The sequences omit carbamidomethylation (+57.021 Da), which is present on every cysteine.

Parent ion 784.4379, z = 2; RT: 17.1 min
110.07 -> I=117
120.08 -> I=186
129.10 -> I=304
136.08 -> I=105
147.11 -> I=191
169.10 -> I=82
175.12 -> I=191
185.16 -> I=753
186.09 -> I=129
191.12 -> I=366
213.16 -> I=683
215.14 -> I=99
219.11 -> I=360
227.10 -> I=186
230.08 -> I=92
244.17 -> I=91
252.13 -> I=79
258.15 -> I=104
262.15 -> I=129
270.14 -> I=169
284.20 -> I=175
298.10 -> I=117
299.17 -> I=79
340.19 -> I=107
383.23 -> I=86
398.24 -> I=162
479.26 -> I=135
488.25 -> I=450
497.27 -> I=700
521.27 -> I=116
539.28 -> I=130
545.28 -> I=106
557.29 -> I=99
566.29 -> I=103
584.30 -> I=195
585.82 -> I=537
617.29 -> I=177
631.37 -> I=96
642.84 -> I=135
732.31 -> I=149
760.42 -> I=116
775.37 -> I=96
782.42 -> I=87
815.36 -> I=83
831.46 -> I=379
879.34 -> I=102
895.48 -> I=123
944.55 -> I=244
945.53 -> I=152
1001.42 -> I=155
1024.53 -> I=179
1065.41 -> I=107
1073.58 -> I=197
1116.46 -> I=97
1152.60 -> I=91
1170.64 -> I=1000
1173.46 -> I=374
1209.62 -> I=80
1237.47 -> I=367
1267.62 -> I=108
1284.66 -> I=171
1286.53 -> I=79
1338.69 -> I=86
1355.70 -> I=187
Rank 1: VLANPELAENKLEK (99%)
Modifications: none
Calculated monoisotopic mass: 1566.8617 Da
Precursor mass error: -0.3 ppm
Bond coverage: 9 of 13
Taxon: Vibrio cholerae
Precursor neutral mass: 1566.861 Da
Ion assignments:
110.07 -> I=117 = ?
120.08 -> I=186 = ?
129.10 -> I=304 = y1-H2O+
136.08 -> I=105 = ?
147.11 -> I=191 = y1+
169.10 -> I=82 = ?
175.12 -> I=191 = ?
185.16 -> I=753 = a2+
186.09 -> I=129 = AN internal
191.12 -> I=366 = ?
213.16 -> I=683 = b2+
215.14 -> I=99 = ?
219.11 -> I=360 = ?
227.10 -> I=186 = PE internal
230.08 -> I=92 = ?
244.17 -> I=91 = ?
252.13 -> I=79 = ?
258.15 -> I=104 = y2-H2O+
262.15 -> I=129 = ?
270.14 -> I=169 = ?
284.20 -> I=175 = b3+
298.10 -> I=117 = ?
299.17 -> I=79 = LAN internal
340.19 -> I=107 = PEL internal
383.23 -> I=86 = ?
398.24 -> I=162 = b4+
479.26 -> I=135 = ?
488.25 -> I=450 = ?
497.27 -> I=700 = ?
521.27 -> I=116 = ?
539.28 -> I=130 = ?
545.28 -> I=106 = ?
557.29 -> I=99 = ?
566.29 -> I=103 = ?
584.30 -> I=195 = ?
585.82 -> I=537 = y10++
617.29 -> I=177 = ?
631.37 -> I=96 = y5+
642.84 -> I=135 = y11++
732.31 -> I=149 = ?
760.42 -> I=116 = y6+
775.37 -> I=96 = ?
782.42 -> I=87 = ?
815.36 -> I=83 = ?
831.46 -> I=379 = y7+
879.34 -> I=102 = ?
895.48 -> I=123 = ?
944.55 -> I=244 = y8+
945.53 -> I=152 = ?
1001.42 -> I=155 = ?
1024.53 -> I=179 = ?
1065.41 -> I=107 = ?
1073.58 -> I=197 = y9+
1116.46 -> I=97 = ?
1152.60 -> I=91 = ?
1170.64 -> I=1000 = y10+
1173.46 -> I=374 = ?
1209.62 -> I=80 = ?
1237.47 -> I=367 = ?
1267.62 -> I=108 = ?
1284.66 -> I=171 = y11+
1286.53 -> I=79 = ?
1338.69 -> I=86 = y12-NH3+
1355.70 -> I=187 = y12+

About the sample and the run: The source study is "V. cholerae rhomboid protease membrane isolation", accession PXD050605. The sample under study is from Vibrio cholerae O1 biovar El Tor str. N16961. enzyme=trypsin. Spectra were acquired on Orbitrap Fusion Lumos.